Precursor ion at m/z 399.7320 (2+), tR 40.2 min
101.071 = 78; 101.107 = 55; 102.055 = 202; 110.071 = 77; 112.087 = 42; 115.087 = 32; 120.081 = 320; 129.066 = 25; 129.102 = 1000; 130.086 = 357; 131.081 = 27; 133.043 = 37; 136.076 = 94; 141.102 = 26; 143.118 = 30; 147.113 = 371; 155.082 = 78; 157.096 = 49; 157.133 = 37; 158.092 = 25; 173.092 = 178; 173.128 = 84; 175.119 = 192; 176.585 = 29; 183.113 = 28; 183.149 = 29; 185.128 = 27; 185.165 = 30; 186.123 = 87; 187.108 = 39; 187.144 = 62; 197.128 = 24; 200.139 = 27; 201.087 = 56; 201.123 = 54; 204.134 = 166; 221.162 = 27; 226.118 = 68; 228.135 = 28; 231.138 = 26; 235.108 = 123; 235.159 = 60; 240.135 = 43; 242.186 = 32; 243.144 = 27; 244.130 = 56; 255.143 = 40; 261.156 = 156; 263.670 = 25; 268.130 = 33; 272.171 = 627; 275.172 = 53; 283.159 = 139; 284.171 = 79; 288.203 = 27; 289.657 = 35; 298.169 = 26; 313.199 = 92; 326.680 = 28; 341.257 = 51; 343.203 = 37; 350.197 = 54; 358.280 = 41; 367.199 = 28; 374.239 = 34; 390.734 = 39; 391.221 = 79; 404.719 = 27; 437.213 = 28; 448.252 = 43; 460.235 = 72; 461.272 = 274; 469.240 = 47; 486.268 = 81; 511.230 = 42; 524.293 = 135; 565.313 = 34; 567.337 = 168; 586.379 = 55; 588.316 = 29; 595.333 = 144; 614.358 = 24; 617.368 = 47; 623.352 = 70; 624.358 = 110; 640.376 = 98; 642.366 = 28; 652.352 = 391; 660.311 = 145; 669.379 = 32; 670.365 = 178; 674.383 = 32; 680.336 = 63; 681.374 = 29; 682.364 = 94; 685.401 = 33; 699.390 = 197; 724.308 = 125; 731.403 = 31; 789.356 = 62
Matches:
1. VGRPNAGK | confident, 98%
Formula: C33H59N13O10; Precursor error: -1.7 ppm; Backbone bonds with an ion: 6 of 7; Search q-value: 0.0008; Residues the ladder does not order: P4-N5
Interpreted peaks:
147.113 → y1
204.134 → y2
275.172 → y3
486.268 → y5
642.366 → y6
699.390 → y7
350.197 → y7²⁺
157.096 → b2
313.199 → b3
524.293 → b5
595.333 → b6
298.169 → b6²⁺
652.352 → b7
326.680 → b7²⁺
130.086 → y1-NH3
186.123 → y2-H2O
187.108 → y2-NH3
469.240 → y5-NH3
682.364 → y7-NH3
289.657 → b6-NH3²⁺
129.102 → a2
567.337 → a6
624.358 → a7
391.221 → precursor-NH3²⁺
101.107 → Imm-K
112.087 → Imm-R-NH3

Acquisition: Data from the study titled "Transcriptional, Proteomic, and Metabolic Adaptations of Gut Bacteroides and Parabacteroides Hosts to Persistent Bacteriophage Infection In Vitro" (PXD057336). Peptides were produced with trypsin as the protease. For these measurements the instrument was Orbitrap Exploris 480 and fragmentation was done by HCD.